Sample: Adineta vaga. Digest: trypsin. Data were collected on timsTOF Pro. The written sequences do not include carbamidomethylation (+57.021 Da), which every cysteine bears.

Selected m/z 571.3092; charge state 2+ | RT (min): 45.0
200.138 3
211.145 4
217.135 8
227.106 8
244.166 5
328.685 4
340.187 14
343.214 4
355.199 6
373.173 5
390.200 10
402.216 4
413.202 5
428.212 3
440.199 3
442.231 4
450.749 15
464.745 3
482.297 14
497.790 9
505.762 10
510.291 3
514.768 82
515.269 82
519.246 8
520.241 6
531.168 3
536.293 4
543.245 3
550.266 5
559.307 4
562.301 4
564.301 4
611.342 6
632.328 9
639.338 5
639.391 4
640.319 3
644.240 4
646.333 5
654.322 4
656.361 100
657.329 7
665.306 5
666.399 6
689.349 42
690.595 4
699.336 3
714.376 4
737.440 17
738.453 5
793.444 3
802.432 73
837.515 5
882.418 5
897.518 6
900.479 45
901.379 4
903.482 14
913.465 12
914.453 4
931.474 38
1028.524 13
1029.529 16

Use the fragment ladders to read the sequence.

Neutral precursor mass: 1140.604 Da, from m/z 571.3092 at charge 2+.

y series, C-terminal residue first, counted from water plus a proton (19.018):
y? 390.200: +371.182 = a gap of unknown composition
y? 519.246: +129.046 = E
y? 632.328: +113.082 = L/I
y? 689.349: +57.021 = G
y? 802.432: +113.083 = L/I
y? 931.474: +129.042 = E
y? 1028.524: +97.050 = P
Remaining mass between the last y ion and MH+: 113.09 = L/I

b series from the N-terminal end, starting value H+ (1.007):
b2 211.145: +210.138 = a gap that may be L/I + P (this step gives no order)
b3 340.187: +129.042 = E
b5 510.291: +170.104 = a gap that may be A + V, or G + L/I (this step gives no order)

Sequence with mass gaps: LPELGLE<gap 371.182>. Leu and Ile weigh the same, so both are written L.

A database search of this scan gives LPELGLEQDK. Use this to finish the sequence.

- QDK: calculated 371.180, observed 371.182
Calculated mass 1140.603 Da; observed 1140.604 Da.

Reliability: 0.99
Fragment annotation: {"b2": 211.145, "b3": 340.187, "y3-NH3": 373.173, "y3": 390.200, "internal-GLEQ": 428.212, "a5": 482.297, "y9-H2O^2+": 505.762, "b5": 510.291, "y9^2+": 514.768, "y9^2+ M+1": 515.269, "y4": 519.246, "parent-H2O^2+": 562.301, "y5": 632.328, "internal-PELGLE": 639.338, "y6": 689.349, "y7": 802.432, "y8-H2O": 913.465, "y8-NH3": 914.453, "y8": 931.474, "y9": 1028.524, "y9 M+1": 1029.529}